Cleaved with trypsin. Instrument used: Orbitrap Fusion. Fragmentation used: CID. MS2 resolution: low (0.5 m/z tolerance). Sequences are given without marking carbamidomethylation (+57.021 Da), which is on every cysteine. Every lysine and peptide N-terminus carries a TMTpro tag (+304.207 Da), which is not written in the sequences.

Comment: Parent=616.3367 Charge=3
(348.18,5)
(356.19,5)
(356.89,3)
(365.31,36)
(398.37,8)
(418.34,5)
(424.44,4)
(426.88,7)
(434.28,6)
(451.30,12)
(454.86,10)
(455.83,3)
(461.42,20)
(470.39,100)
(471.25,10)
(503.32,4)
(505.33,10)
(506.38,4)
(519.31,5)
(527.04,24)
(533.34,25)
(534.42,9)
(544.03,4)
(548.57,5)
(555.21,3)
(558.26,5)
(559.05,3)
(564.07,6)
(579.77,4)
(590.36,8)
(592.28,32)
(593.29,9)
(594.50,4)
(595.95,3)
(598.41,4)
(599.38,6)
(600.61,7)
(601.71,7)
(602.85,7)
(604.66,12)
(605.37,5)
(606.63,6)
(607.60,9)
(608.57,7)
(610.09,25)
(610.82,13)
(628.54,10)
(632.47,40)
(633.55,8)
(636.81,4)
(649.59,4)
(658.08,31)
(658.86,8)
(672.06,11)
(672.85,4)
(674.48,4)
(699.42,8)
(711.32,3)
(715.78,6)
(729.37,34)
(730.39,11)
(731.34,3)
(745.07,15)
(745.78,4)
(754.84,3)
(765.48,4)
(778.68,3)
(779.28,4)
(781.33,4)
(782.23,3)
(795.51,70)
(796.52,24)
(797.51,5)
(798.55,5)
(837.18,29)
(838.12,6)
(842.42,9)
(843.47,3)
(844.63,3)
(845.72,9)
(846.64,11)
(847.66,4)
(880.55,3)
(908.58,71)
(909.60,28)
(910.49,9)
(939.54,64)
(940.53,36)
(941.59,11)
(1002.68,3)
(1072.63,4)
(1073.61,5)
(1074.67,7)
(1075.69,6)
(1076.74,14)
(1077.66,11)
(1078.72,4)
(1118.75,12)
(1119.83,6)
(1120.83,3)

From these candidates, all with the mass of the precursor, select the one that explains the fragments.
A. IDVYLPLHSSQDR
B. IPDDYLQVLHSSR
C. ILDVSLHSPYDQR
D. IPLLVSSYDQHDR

Answer: A
The number of matched b and y ions is 21 for A, 8 for B, 9 for C and 8 for D.

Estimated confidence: near certain
Assignments: 470.39 [y8 2+], 908.58 [b5], 795.51 [b4], 939.54 [y8], 632.47 [b3], 940.53 [y8 isotope], 365.31 [y6 2+], 729.37 [y6], 592.28 [y5], 658.08 [y11 2+], 837.18 [b12 2+], 909.60 [b5 isotope], 533.34 [b2], 527.04 [y9 2+], 796.52 [b4 isotope], 461.42 [y8-H2O 2+], 1118.75 [b7], 672.06 [b9 2+], 730.39 [y6 isotope], 454.86 [b5 2+], 505.33 [y4 or a2], 628.54 [b8 2+], 593.29 [y5 isotope], 534.42 [b2 isotope], 842.42 [y7], 633.55 [b3 isotope], 1119.83 [b7 isotope], 843.47 [y7 isotope]